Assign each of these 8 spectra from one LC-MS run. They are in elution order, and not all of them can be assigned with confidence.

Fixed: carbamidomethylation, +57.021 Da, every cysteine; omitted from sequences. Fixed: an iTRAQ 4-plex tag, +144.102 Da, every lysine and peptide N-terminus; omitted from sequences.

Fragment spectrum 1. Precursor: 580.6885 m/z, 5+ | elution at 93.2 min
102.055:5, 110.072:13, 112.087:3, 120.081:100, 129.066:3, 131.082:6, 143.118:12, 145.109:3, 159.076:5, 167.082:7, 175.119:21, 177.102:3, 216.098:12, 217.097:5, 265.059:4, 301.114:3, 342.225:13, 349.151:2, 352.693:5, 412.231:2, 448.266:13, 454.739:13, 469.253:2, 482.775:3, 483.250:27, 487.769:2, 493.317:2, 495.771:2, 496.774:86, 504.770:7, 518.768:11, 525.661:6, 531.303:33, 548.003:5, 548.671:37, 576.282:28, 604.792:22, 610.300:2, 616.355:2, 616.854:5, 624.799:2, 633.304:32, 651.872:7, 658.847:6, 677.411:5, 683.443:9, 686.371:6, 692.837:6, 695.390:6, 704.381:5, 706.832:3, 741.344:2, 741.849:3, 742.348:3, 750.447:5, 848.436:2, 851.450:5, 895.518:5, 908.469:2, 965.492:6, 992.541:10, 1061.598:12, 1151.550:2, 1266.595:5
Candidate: RQSSTFGGADGGFSAGIPS(ph)PDKVHR
Estimated confidence: confident
Theoretical neutral mass: 2898.4018 Da; Error: +1.5 ppm; Residues the ladder does not order: R1-T5, S14-S19, P20-D21, K22-H24
Peak annotations: 120.08 imm. F, 531.30 y8-H3PO4++, 633.30 b12++, 576.28 b10++, 483.25 b8++, 604.79 b11++, 175.12 y1, 454.74 b7++, 448.27 y6++, 342.23 y4++, 110.07 imm. H, 216.10 int QS, 1061.60 y8-H3PO4, 518.77 b9++, 683.44 y4, 651.87 y11-H3PO4++, 965.49 b8, 686.37 b5-H2O, 131.08 int SA-CO, 695.39 y12-H3PO4++, 352.69 b5++, 895.52 y6, 159.08 int SA, 851.45 b6, 704.38 b5, 265.06 int PS(ph), 129.07 int GA, 112.09 imm. R-NH3, 145.11 tag ion, 301.11 int GGAD, 742.35 b14-H2O++ M+2, 482.78 y7-H3PO4++, 706.83 b13++, 741.85 b14-H2O++ M+1, 616.36 y10-H3PO4++, 908.47 b7, 741.34 b14-H2O++, 349.15 int GGFS, 1151.55 b10

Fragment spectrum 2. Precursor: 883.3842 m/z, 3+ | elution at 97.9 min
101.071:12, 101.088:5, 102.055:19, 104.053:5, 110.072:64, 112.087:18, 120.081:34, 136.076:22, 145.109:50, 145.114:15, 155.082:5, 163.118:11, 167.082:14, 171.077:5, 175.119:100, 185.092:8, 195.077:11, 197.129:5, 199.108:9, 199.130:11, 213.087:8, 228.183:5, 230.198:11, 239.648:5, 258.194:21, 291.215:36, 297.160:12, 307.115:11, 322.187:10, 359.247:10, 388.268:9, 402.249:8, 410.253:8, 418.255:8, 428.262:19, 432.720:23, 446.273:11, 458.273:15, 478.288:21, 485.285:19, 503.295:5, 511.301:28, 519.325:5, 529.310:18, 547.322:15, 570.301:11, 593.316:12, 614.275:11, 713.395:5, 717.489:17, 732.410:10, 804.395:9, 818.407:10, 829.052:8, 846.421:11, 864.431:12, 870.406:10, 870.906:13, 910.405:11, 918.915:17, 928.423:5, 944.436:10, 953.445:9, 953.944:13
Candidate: LSTTPS(ph)PTNS(ph)LHEDGVDDFRR
Estimated confidence: tentative
Close rivals: LSTTPS(ph)PT(ph)NSLHEDGVDDFRR - tentative
The peaks do not settle the modification site.
Peak annotations for the first candidate: 175.12 y1, 110.07 imm. H, 145.11 tag ion, 120.08 imm. F, 432.72 y7++, 478.29 y3, 258.19 b1, 102.06 imm. E, 428.26 b3-H2O, 112.09 imm. R-NH3, 529.31 b4-H2O, 547.32 b4, 870.91 y15-H3PO4++ M+1, 864.43 y7, 297.16 y4++, 593.32 y4, 230.20 a1, 446.27 b3, 614.28 y10-H2O++, 846.42 y7-H2O, 870.41 y15-H3PO4++, 199.11 int TP, 713.40 b6-H3PO4, 239.65 y3++, 519.33 a4

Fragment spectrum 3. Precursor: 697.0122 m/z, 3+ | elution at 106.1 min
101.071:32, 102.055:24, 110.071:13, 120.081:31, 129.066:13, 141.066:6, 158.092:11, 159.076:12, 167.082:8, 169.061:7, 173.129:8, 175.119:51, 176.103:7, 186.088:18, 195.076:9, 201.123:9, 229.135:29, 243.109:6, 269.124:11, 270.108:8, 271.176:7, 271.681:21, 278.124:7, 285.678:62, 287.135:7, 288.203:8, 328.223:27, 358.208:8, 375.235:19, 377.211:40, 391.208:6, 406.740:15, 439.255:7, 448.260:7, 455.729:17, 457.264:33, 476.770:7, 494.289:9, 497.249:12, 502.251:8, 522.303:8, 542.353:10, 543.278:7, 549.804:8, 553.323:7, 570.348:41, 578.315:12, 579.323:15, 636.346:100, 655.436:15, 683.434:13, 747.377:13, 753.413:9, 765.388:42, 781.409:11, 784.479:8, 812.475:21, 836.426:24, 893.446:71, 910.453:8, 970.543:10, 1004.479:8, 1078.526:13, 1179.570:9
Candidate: RSS(ph)LIETGQGAEGGFSLR
Estimated confidence: leaning
Close rivals: RS(ph)SLIETGQGAEGGFSLR - doubtful
The peaks do not settle the modification site.
Peak annotations for the first candidate: 636.35 y6, 893.45 y9, 285.68 b4-H3PO4++, 175.12 y1, 765.39 y7, 570.35 b4-H3PO4, 457.26 b3-H3PO4, 101.07 imm. Q, 120.08 imm. F, 229.14 b3-H3PO4++, 102.06 imm. E, 836.43 y8, 812.48 b6-H3PO4, 375.24 y3, 186.09 int GQ, 455.73 b6++, 406.74 b6-H3PO4++, 579.32 y5, 747.38 y7-H2O, 683.43 b5-H3PO4, 129.07 int GA, 1078.53 y11, 578.32 b10-H3PO4++, 497.25 b7-H2O++, 159.08 int TG, 158.09 y1-NH3, 781.41 b5, 269.12 int TGQ-H2O, 970.54 b8-H3PO4, 1179.57 y12, 201.12 int SL, 753.41 a5, 288.20 y2, 522.30 y4, 1004.48 y10-NH3, 910.45 b6, 502.25 y10-H2O++, 549.80 b9-H3PO4++, 358.21 y3-NH3, 173.13 int SL-CO, 271.18 y2-NH3, 287.14 int TGQ, 278.12 b3++, 391.21 b5++, 243.11 int GQG, 141.07 int TG-H2O

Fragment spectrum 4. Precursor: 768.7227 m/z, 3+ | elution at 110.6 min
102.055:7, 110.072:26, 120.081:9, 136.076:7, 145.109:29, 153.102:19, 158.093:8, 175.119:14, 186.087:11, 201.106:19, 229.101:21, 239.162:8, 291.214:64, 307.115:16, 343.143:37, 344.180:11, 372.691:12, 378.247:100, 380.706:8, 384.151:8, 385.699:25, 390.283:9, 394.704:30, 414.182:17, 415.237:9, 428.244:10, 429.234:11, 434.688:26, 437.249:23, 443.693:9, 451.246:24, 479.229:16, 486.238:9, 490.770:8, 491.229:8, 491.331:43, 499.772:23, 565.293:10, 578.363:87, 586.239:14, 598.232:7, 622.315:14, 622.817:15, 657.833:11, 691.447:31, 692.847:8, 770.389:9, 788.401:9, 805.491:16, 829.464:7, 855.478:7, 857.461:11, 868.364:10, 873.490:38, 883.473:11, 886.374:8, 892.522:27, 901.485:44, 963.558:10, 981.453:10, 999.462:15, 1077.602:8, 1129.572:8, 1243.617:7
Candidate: TS(ph)SRETIPMNASNLSLSK
Estimated confidence: tentative
Close rivals: T(ph)SSRETIPMNASNLSLSK - doubtful; TSS(ph)RETIPMNASNLSLSK - doubtful
The peaks do not settle the modification site.
Peak annotations for the first candidate: 378.25 y2, 578.36 y4, 291.21 y1, 901.49 b7-H3PO4, 491.33 y3, 343.14 int PMN, 691.45 y5, 394.70 b6-H3PO4++, 145.11 tag ion, 892.52 y7, 434.69 b6-H2O++, 451.25 b7-H3PO4++, 499.77 b8-H3PO4++, 229.10 int PM, 201.11 int PM-CO, 414.18 int PMNA, 805.49 y6, 999.46 b7, 622.82 b10-H3PO4++ M+1, 622.32 b10-H3PO4++, 186.09 int NA, 657.83 b11-H3PO4++, 344.18 b5-H3PO4++, 868.36 b6-H2O, 565.29 b9-H3PO4++, 981.45 b7-H2O, 963.56 y8, 788.40 b6-H3PO4, 443.69 b6++, 158.09 int NA-CO, 1129.57 b9-H3PO4, 491.23 b7-H2O++, 1077.60 y9, 886.37 b6, 102.06 imm. E, 1243.62 b10-H3PO4

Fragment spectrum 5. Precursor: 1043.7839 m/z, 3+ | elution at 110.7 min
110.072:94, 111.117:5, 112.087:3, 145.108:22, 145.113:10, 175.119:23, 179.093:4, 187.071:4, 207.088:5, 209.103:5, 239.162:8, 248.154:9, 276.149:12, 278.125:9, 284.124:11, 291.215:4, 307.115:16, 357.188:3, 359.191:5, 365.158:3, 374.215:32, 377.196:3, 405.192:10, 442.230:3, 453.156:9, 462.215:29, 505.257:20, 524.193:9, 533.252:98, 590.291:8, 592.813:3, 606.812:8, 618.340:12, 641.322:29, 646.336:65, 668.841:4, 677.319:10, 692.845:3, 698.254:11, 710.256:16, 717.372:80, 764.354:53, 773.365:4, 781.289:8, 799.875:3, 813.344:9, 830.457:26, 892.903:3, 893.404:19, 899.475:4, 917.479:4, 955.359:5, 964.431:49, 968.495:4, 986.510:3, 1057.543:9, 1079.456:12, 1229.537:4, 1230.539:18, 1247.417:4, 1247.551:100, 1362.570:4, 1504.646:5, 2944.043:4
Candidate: MEGAIAISSAHS(ph)MDAADPADAESSSEGAAR
Estimated confidence: fairly confident
Close rivals: MEGAIAISS(ph)AHSMDAADPADAESSSEGAAR - doubtful
The peaks do not settle the modification site.
Theoretical neutral mass: 3128.3186 Da; Error: +3.6 ppm; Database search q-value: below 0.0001; Residues the ladder does not order: S9-H11, S12-D14, P18-A19, S25-E26, G27-A29
Peak annotations for the first candidate: 1247.55 y13, 533.25 b4, 110.07 imm. H, 717.37 b6, 646.34 b5, 764.35 y8, 964.43 y10, 374.22 y4, 462.22 b3, 641.32 b12-H3PO4++, 830.46 b7, 175.12 y1, 145.11 tag ion, 505.26 a4, 893.40 y9, 1079.46 y11, 276.15 b1, 618.34 a5, 284.12 int ADP, 405.19 b2, 677.32 y7, 248.15 a1, 1057.54 b10-H2O, 813.34 b14++, 606.81 b11++, 590.29 y6, 359.19 int AISS, 1504.65 y16, 209.10 int AH, 1362.57 y14, 1229.54 y13-H2O, 917.48 b8, 899.48 b8-H2O, 187.07 int EG, 357.19 y4-NH3, 112.09 imm. R-NH3, 377.20 a2, 799.88 b15-H3PO4++, 892.90 b17-H3PO4++, 986.51 b9-H2O

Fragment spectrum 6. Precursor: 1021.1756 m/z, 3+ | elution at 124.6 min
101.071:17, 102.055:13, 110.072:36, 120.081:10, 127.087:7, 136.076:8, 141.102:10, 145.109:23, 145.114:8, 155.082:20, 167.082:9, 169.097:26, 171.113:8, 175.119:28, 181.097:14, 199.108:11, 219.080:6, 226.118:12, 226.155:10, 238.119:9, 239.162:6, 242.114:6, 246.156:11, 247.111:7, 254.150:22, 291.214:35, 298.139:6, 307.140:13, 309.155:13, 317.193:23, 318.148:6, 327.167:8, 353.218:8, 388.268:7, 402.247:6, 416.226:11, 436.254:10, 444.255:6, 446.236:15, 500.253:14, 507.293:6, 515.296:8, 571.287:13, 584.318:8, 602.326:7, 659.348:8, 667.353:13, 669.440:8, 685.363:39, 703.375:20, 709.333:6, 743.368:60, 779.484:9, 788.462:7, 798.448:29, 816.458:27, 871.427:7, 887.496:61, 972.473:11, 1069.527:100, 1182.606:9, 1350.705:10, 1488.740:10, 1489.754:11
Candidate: TAPTSTIAPGVVM(ox)ASS(ph)PALPTQPAEEAAR
Estimated confidence: leaning
Close rivals: TAPTSTIAPGVVM(ox)AS(ph)SPALPTQPAEEAAR - doubtful
The peaks do not settle the modification site.
Peak annotations for the first candidate: 1069.53 y10, 887.50 b8, 743.37 y7, 685.36 b6-H2O, 798.45 b7-H2O, 175.12 y1, 816.46 b7, 169.10 int AP, 145.11 tag ion, 317.19 b2, 254.15 int PGV, 155.08 int PG, 703.38 b6, 101.07 imm. Q, 446.24 y4, 181.10 int PT-H2O, 500.25 int PGVVM(ox), 309.16 int PTQ-H2O, 571.29 int PGVVM(ox)A, 102.06 imm. E, 226.12 int QP, 972.47 y9, 199.11 int PT, 246.16 b1, 141.10 int AP-CO, 1350.71 y13, 1182.61 y11, 327.17 int PTQ, 584.32 b5-H2O, 171.11 int PT-CO, 353.22 int PGVV, 515.30 b4, 127.09 int PG-CO, 247.11 int VM(ox), 871.43 y8, 788.46 a7, 602.33 b5, 298.14 int PAE, 318.15 int VM(ox)A, 219.08 int M(ox)A

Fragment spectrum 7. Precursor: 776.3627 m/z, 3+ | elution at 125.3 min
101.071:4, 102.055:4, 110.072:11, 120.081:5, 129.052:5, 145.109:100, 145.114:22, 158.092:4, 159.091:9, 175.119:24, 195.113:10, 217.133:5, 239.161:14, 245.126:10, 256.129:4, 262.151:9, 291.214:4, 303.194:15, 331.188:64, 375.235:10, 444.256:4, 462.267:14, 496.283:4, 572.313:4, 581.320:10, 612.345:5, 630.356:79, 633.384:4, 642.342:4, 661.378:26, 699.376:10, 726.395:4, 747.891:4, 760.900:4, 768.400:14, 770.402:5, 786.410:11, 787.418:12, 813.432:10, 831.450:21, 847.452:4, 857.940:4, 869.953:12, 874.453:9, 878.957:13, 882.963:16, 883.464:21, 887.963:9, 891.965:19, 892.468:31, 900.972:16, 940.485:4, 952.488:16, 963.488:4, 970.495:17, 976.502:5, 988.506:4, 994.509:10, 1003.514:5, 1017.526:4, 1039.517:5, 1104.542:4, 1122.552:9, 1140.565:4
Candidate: WPFSGKTS(ph)PSSS(ph)PASLSR
Estimated confidence: fairly confident
Close rivals: WPFSGKT(ph)SPSSS(ph)PASLSR - doubtful
The peaks do not settle the modification site.
Theoretical neutral mass: 2326.0640 Da; Error: +1.0 ppm; Residues the ladder does not order: P2-K6, T7-S12, P13-A14
Peak annotations for the first candidate: 145.11 tag ion, 630.36 y6, 331.19 b1, 661.38 int PFSGK, 175.12 y1, 970.50 y10-H3PO4, 303.19 a1, 462.27 y4, 787.42 y8-H3PO4 M+1, 786.41 y8-H3PO4, 375.24 y3, 245.13 y2-NH3, 699.38 y7-H3PO4, 581.32 b8-H3PO4++, 262.15 y2, 159.09 imm. W, 612.35 y6-H2O, 120.08 imm. F, 158.09 y1-NH3, 496.28 b6++, 444.26 y4-H2O, 256.13 int PAS

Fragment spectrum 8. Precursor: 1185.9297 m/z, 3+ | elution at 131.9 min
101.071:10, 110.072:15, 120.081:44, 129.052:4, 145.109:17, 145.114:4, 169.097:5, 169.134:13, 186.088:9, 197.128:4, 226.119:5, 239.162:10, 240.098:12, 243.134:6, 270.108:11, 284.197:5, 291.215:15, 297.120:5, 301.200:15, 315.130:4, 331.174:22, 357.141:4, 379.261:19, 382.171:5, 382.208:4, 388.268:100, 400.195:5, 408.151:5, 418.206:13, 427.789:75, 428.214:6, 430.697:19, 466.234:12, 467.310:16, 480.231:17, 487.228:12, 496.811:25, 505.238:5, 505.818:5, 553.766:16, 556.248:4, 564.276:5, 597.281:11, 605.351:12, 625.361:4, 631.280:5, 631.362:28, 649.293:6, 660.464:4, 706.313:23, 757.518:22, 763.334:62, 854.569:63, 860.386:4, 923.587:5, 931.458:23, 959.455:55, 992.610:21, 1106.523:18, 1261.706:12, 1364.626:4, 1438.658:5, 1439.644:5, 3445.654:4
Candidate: ADSSSGGGPVFSSTGILEQGLSPGDSS(ph)PPKPK
Estimated confidence: fairly confident
Theoretical neutral mass: 3554.7507 Da; Error: +4.7 ppm; Residues the ladder does not order: A1-D2, S5-G6, S12-G15, I16-S27
Peak annotations: 388.27 y2, 427.79 y5++, 854.57 y5, 763.33 b8, 959.46 b10, 120.08 imm. F, 706.31 b7, 931.46 a10, 331.17 b2, 757.52 y4, 379.26 y4++, 1106.52 b11, 145.11 tag ion, 467.31 int PPK, 291.22 y1, 169.13 int PV-CO, 418.21 b3, 487.23 b4-H2O, 270.11 int PGD, 101.07 imm. Q, 186.09 int QG, 428.21 int LEQG, 243.13 int LE, 649.29 b6, 631.28 b6-H2O, 923.59 y6-H3PO4, 1438.66 b15, 505.82 y7-H3PO4++, 297.12 int EQG-H2O, 400.20 b3-H2O, 284.20 int GIL, 505.24 b4, 660.46 y3, 860.39 b9, 357.14 int SPGD, 197.13 int PV, 315.13 int EQG

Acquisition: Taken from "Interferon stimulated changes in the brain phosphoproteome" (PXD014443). The biological source of the sample is Mus musculus. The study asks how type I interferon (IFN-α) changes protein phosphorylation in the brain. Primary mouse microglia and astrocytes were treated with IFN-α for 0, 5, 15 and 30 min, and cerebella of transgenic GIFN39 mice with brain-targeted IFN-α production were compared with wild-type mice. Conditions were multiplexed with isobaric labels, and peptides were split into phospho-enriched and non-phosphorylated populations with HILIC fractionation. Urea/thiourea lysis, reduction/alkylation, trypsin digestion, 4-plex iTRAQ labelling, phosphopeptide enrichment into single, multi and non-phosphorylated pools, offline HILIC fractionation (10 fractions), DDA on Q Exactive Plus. Sample conditions: material: primary astrocytes; extract: singly phosphorylated peptides; fraction: 2. Proteolytic enzyme: trypsin.